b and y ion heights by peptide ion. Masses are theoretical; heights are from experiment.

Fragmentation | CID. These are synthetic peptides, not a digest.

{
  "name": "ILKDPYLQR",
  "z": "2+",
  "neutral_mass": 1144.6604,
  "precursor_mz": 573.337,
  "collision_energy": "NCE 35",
  "peak_list": [
  {"mz": 676.378, "intensity": 100, "assignment": "y5"},
  {"mz": 460.253, "intensity": 87, "assignment": "y7 2+"},
  {"mz": 791.405, "intensity": 59, "assignment": "y6"},
  {"mz": 470.297, "intensity": 47, "assignment": "b4"},
  {"mz": 919.500, "intensity": 27, "assignment": "y7"},
  {"mz": 516.795, "intensity": 24, "assignment": "y8 2+"},
  {"mz": 355.270, "intensity": 6, "assignment": "b3"},
  {"mz": 227.175, "intensity": 5, "assignment": "b2"},
  {"mz": 971.556, "intensity": 3, "assignment": "b8"},
  {"mz": 303.178, "intensity": 2, "assignment": "y2"},
  {"mz": 338.692, "intensity": 2, "assignment": "y5 2+"},
  {"mz": 416.262, "intensity": 2, "assignment": "y3"},
  {"mz": 843.497, "intensity": 2, "assignment": "b7"},
  {"mz": 175.119, "intensity": 1, "assignment": "y1"},
  {"mz": 567.350, "intensity": 1, "assignment": "b5"},
  {"mz": 730.413, "intensity": 1, "assignment": "b6"},
  {"mz": 1032.584, "intensity": 1, "assignment": "y8"}
]
}

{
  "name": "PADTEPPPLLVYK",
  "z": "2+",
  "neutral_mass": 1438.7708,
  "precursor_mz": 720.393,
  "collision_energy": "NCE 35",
  "peak_list": [
  {"mz": 926.571, "intensity": 100, "assignment": "y8"},
  {"mz": 514.214, "intensity": 37, "assignment": "b5"},
  {"mz": 284.124, "intensity": 13, "assignment": "b3"},
  {"mz": 829.518, "intensity": 6, "assignment": "y7"},
  {"mz": 1055.614, "intensity": 5, "assignment": "y9"},
  {"mz": 385.172, "intensity": 4, "assignment": "b4"},
  {"mz": 708.320, "intensity": 4, "assignment": "b7"},
  {"mz": 1271.688, "intensity": 4, "assignment": "y11"},
  {"mz": 366.736, "intensity": 3, "assignment": "y6 2+"},
  {"mz": 611.267, "intensity": 3, "assignment": "b6"},
  {"mz": 1156.661, "intensity": 3, "assignment": "y10"},
  {"mz": 310.176, "intensity": 2, "assignment": "y2"},
  {"mz": 1130.609, "intensity": 2, "assignment": "b11"},
  {"mz": 409.245, "intensity": 1, "assignment": "y3"},
  {"mz": 463.789, "intensity": 1, "assignment": "y8 2+"},
  {"mz": 522.329, "intensity": 1, "assignment": "y4"},
  {"mz": 635.413, "intensity": 1, "assignment": "y5"},
  {"mz": 671.866, "intensity": 1, "assignment": "y12 2+"},
  {"mz": 732.465, "intensity": 1, "assignment": "y6"},
  {"mz": 918.457, "intensity": 1, "assignment": "b9"},
  {"mz": 1031.541, "intensity": 1, "assignment": "b10"}
]
}

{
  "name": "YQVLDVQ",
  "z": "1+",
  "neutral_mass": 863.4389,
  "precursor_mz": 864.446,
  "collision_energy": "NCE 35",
  "peak_list": [
  {"mz": 718.377, "intensity": 100, "assignment": "b6"},
  {"mz": 619.309, "intensity": 26, "assignment": "b5"},
  {"mz": 573.324, "intensity": 16, "assignment": "y5"},
  {"mz": 701.383, "intensity": 15, "assignment": "y6"},
  {"mz": 391.198, "intensity": 13, "assignment": "b3"},
  {"mz": 474.256, "intensity": 9, "assignment": "y4"},
  {"mz": 504.282, "intensity": 9, "assignment": "b4"},
  {"mz": 292.129, "intensity": 8, "assignment": "b2"}
]
}

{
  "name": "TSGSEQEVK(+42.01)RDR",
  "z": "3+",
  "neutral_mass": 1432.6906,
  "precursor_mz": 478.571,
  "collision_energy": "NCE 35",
  "peak_list": [
  {"mz": 623.313, "intensity": 100, "assignment": "y10 2+"},
  {"mz": 666.829, "intensity": 27, "assignment": "y11 2+"},
  {"mz": 189.087, "intensity": 13, "assignment": "b2"},
  {"mz": 594.802, "intensity": 11, "assignment": "y9 2+"},
  {"mz": 551.286, "intensity": 6, "assignment": "y8 2+"},
  {"mz": 486.765, "intensity": 3, "assignment": "y7 2+"},
  {"mz": 630.297, "intensity": 2, "assignment": "b11 2+"},
  {"mz": 358.214, "intensity": 1, "assignment": "y5 2+"},
  {"mz": 422.735, "intensity": 1, "assignment": "y6 2+"}
]
}

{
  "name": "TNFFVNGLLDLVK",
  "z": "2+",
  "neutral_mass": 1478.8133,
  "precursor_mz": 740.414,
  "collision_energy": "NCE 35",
  "peak_list": [
  {"mz": 871.525, "intensity": 100, "assignment": "y8"},
  {"mz": 970.593, "intensity": 72, "assignment": "y9"},
  {"mz": 1117.662, "intensity": 59, "assignment": "y10"},
  {"mz": 757.482, "intensity": 44, "assignment": "y7"},
  {"mz": 363.166, "intensity": 40, "assignment": "b3"},
  {"mz": 474.292, "intensity": 40, "assignment": "y4"},
  {"mz": 609.303, "intensity": 40, "assignment": "b5"},
  {"mz": 1264.730, "intensity": 34, "assignment": "y11"},
  {"mz": 723.346, "intensity": 29, "assignment": "b6"},
  {"mz": 587.376, "intensity": 27, "assignment": "y5"},
  {"mz": 510.235, "intensity": 24, "assignment": "b4"},
  {"mz": 1333.715, "intensity": 16, "assignment": "b12"},
  {"mz": 700.460, "intensity": 10, "assignment": "y6"},
  {"mz": 1006.536, "intensity": 10, "assignment": "b9"},
  {"mz": 216.098, "intensity": 9, "assignment": "b2"},
  {"mz": 359.265, "intensity": 9, "assignment": "y3"},
  {"mz": 632.869, "intensity": 9, "assignment": "y11 2+"},
  {"mz": 893.452, "intensity": 6, "assignment": "b8"},
  {"mz": 1121.563, "intensity": 6, "assignment": "b10"},
  {"mz": 1234.647, "intensity": 5, "assignment": "b11"},
  {"mz": 246.181, "intensity": 4, "assignment": "y2"},
  {"mz": 689.890, "intensity": 4, "assignment": "y12 2+"},
  {"mz": 780.367, "intensity": 2, "assignment": "b7"}
]
}

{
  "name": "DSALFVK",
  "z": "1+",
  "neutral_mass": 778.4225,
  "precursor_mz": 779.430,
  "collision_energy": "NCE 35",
  "peak_list": [
  {"mz": 664.403, "intensity": 100, "assignment": "y6"},
  {"mz": 534.256, "intensity": 85, "assignment": "b5"},
  {"mz": 633.324, "intensity": 49, "assignment": "b6"},
  {"mz": 393.250, "intensity": 37, "assignment": "y3"},
  {"mz": 387.187, "intensity": 30, "assignment": "b4"},
  {"mz": 506.334, "intensity": 26, "assignment": "y4"},
  {"mz": 577.371, "intensity": 12, "assignment": "y5"},
  {"mz": 274.103, "intensity": 10, "assignment": "b3"},
  {"mz": 246.181, "intensity": 4, "assignment": "y2"}
]
}